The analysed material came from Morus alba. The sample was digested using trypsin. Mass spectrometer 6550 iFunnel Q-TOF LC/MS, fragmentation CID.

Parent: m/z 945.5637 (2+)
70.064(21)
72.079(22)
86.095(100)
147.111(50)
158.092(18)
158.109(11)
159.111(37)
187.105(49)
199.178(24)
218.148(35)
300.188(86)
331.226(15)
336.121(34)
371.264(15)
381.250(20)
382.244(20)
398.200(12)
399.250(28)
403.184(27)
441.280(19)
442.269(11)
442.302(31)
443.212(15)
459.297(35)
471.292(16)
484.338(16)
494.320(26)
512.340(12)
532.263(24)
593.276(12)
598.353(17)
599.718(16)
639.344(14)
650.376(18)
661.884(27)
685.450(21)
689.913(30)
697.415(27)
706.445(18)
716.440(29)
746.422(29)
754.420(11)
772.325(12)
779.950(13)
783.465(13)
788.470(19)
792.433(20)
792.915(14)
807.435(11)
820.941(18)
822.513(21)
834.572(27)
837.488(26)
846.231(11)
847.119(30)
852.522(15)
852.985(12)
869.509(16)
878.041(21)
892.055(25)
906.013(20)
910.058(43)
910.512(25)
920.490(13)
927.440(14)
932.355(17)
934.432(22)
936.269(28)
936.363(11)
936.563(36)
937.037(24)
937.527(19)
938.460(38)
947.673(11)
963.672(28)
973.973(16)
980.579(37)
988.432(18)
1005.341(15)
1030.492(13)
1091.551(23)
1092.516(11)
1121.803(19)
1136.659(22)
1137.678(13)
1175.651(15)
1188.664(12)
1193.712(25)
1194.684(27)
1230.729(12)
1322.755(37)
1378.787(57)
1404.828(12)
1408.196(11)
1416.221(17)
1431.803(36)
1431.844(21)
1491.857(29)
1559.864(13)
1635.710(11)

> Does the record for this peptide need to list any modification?
Nope.

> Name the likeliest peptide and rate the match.
  SVLVLGGAGGVGTHIIQLAK, 0.99

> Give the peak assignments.
immonium V = 72.08; immonium L/I = 86.10; y1 = 147.11; a2 = 159.11; b2 = 187.11; y2 = 218.15; b3 = 300.19; y3 = 331.23; a4 = 371.26; b4-H2O = 381.25; b4 = 399.25; y4-H2O = 441.28; y4-NH3 = 442.27; y4 = 459.30; b5-H2O = 494.32; b5 = 512.34; y6 = 685.45; b8 = 697.42; y16(2+) = 746.42; y7 = 822.51; y18(2+) = 852.52; b11 = 910.51; parent-H2O(2+) = 936.56; parent-NH3(2+) = 937.04; y9 = 980.58; y11 = 1136.66; y12 = 1193.71; y15 = 1378.79; b16 = 1431.84; y16 = 1491.86; b17 = 1559.86

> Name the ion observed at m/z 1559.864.
m/z 1559.864 is assigned as b17, that is, the first 17 residues (SVLVLGGAGGVGTHIIQ), charge 1+.